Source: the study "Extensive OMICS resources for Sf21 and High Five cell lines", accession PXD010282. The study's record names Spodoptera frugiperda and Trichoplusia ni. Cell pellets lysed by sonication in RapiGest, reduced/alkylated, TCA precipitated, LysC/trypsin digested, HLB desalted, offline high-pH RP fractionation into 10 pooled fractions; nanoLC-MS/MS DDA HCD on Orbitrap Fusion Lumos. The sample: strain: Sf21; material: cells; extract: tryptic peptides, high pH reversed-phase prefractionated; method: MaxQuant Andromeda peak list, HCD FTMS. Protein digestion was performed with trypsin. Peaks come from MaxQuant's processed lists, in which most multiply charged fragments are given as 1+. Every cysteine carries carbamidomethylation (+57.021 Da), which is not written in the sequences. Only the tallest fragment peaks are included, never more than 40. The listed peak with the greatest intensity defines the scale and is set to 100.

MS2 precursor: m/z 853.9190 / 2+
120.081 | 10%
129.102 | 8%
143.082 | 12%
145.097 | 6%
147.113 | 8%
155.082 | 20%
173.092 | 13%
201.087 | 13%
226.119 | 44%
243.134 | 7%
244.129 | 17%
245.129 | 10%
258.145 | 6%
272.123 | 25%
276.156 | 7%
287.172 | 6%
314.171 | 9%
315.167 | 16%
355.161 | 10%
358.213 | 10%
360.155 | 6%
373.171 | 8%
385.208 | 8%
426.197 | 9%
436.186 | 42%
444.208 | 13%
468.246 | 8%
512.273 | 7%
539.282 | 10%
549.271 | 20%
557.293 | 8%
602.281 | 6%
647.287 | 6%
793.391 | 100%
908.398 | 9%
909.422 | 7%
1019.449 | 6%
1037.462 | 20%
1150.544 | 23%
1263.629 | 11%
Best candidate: ATAAELLEDPFLCEK
Conf.: confident, 99%
PTMs: only the fixed ones; Chemical formula: C75H119N17O26S; Monoisotopic mass: 1705.8233 Da; Matched intensity: 92%; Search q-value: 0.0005; Neutral mass: 1705.823 Da
Ion assignments: 120.081 Imm-F, 129.102 y1-H2O, 143.082 AA internal, 145.097 a2, 147.113 y1, 155.082 b2-H2O, 173.092 b2, 201.087 AE internal, 226.119 b3-H2O, 243.134 EL internal, 244.129 b3, 245.129 PF internal, 258.145 y2-H2O, 272.123 AAE internal, 276.156 y2, 287.172 a4, 314.171 AEL internal, 315.167 b4, 358.213 PFL internal, 360.155 DPF internal, 373.171 TAAE internal, 385.208 AAEL internal, 426.197 b5-H2O, 436.186 y3, 444.208 b5, 539.282 b6-H2O, 549.271 y4, 557.293 b6, 647.287 PFLCE internal, 793.391 y6, 1019.449 y8-H2O, 1037.462 y8, 1150.544 y9, 1263.629 y10